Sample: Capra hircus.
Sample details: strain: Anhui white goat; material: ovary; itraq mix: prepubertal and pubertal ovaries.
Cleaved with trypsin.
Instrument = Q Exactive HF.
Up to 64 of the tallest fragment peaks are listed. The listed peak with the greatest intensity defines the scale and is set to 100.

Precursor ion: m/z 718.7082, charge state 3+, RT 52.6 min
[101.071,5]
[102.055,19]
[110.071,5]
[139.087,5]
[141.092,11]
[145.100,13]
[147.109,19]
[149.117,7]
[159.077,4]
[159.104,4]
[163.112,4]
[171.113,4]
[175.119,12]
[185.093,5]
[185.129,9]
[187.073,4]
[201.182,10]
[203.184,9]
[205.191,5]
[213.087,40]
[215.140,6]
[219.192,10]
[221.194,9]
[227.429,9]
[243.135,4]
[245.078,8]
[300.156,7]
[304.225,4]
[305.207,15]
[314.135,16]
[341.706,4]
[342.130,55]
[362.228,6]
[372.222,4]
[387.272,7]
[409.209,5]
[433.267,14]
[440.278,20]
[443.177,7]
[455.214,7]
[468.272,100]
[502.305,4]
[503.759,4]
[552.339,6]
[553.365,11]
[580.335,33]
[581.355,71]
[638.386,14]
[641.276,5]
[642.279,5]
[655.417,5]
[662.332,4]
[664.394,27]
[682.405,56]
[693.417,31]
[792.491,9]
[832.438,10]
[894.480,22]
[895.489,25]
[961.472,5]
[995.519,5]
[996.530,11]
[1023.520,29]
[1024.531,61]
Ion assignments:
- 175.12: y1 +R
- 387.27: y3 +VL
- 502.31: y4 +D
- 662.33: y5 +C(+57.02)
- 832.44: y7 +LG
- 961.47: y8 +E
- 362.23: b1 +(+304.21)-G
- 433.27: b2 +A
- 580.34: b3 +F
- 693.42: b4 +L
- 792.49: b5 +V
- 552.34: a3
- 101.07: Q immonium
- 102.06: E immonium
Best hit: (+304.21)-GAFLVASDQELGC(+57.02)DVLR (90%)
Molecular formula: C86[13C]7H152N25[15N]O30S; Monoisotopic mass: 2153.1094 Da; Share of listed intensity explained: 17%; Backbone bonds with an ion: 11 of 16; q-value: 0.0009; Species: Capra hircus; Order taken from the database: A6-Q9, L11-G12, V15-L16